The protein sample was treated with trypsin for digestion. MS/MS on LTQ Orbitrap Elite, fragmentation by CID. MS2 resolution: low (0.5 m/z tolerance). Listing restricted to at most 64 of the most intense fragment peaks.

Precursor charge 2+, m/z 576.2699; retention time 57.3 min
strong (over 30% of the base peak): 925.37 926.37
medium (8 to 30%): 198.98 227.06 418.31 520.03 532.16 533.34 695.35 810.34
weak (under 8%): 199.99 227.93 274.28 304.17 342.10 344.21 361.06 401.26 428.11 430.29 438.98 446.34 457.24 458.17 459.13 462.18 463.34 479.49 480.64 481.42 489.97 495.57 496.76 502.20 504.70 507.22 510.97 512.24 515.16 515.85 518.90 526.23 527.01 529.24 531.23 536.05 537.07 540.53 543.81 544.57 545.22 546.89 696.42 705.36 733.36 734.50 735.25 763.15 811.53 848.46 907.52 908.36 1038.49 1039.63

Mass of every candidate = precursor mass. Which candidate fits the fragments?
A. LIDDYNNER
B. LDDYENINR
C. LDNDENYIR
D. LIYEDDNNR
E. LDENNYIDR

Option A, LIDDYNNER.

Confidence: 0.99
Fragment matches: 227.06: b2 | 304.17: y2 | 418.31: y3 | 457.24: b4 | 463.34: y7^2 | 515.16: y4-NH3 | 520.03: y8^2 | 532.16: y4 | 695.35: y5 | 696.42: y5 isotope | 810.34: y6 | 811.53: y6 isotope | 848.46: b7 | 908.36: y7-NH3 | 925.37: y7 | 926.37: y7 isotope | 1038.49: y8 | 1039.63: y8 isotope